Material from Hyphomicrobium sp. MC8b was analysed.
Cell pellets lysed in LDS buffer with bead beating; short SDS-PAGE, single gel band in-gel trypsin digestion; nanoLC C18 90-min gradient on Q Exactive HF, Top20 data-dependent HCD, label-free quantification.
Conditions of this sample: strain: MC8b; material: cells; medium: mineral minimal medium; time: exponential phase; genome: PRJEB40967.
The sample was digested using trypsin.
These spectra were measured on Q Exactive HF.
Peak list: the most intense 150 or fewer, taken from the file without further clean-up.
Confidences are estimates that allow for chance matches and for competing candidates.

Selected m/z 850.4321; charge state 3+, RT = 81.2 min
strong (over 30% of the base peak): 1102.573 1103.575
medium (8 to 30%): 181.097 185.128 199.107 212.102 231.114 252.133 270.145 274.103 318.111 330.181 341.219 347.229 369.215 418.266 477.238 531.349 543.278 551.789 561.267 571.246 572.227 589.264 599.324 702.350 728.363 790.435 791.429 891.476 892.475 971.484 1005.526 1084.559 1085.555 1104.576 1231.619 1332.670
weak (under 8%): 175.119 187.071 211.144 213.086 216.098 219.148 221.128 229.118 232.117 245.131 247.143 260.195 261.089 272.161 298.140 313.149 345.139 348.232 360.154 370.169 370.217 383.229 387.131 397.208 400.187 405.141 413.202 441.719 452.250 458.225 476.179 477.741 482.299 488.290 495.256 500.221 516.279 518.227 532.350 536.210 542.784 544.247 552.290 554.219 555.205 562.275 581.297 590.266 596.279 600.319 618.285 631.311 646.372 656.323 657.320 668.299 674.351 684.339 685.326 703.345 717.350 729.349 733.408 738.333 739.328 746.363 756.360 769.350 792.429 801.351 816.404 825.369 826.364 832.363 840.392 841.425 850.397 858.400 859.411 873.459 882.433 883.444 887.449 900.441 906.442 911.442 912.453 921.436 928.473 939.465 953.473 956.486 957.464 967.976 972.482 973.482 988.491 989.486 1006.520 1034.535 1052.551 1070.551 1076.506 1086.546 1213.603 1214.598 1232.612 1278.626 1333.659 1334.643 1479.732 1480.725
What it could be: {"IASGEMLPTAVFTEPNTGSDLASLK": "confident"}
Chemical formula: C111H181N27O39S
Calculated mass: 2548.2731 Da
Precursor mass error: +0.5 ppm
Bonds covered: 20 of 24
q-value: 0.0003
Protein match: Acyl-CoA dehydrogenase domain-containing protein (HYPDE_23628, N0B796)
Location: 281-305
Order not fixed by the main ion series: I1-A2, G4-E5, P8-T9, L24-K25
Marked peaks: y2 260.20, y3 347.23, y4 418.27, y5 531.35, y6 646.37, y7 733.41, y8 790.44, y9 891.48, y10 1005.53, y11 1102.57, y11++ 551.79, y12 1231.62, y13 1332.67, y14 1479.73, b2 185.13, b3 272.16, b5 458.23, b6 589.26, b7 702.35, b9 900.44, b10 971.48, b11 1070.55, y9-H2O 873.46, y10-NH3 988.49, y11-H2O 1084.56, y11-H2O++ 542.78, y11-NH3++ 543.28, y12-H2O 1213.60, b7-H2O 684.34, b9-H2O 882.43, b10-H2O 953.47, b11-H2O 1052.55, a6 561.27, a7 674.35, internal PT-H2O 181.10, internal GE 187.07, internal PT 199.11, internal LP 211.14, internal PN 212.10, internal NT 216.10, internal VF-CO 219.15, internal DL 229.12, internal ML 245.13, internal VF 247.14, internal PTA-H2O 252.13, internal EM 261.09, internal PTA 270.15, internal SGE 274.10, internal PNT 313.15, internal GEM 318.11, internal ASGE 345.14, internal PTAV 369.22, internal PNTG 370.17, internal LPTA 383.23, internal SGEM 405.14, internal PTAVF 516.28, internal PNTGSD 572.23, y3 M+1 348.23, internal PTAV M+1 370.22, y5 M+1 532.35, y11++ M+1 552.29, a6 M+1 562.28, b6 M+1 590.27, b9-H2O M+1 883.44, y9 M+1 892.48, b10 M+1 972.48, b10 M+2 973.48, y10-NH3 M+1 989.49, y11-H2O M+1 1085.56, y11 M+1 1103.58, y11 M+2 1104.58, y12-H2O M+1 1214.60, y12 M+1 1232.61, y14 M+1 1480.73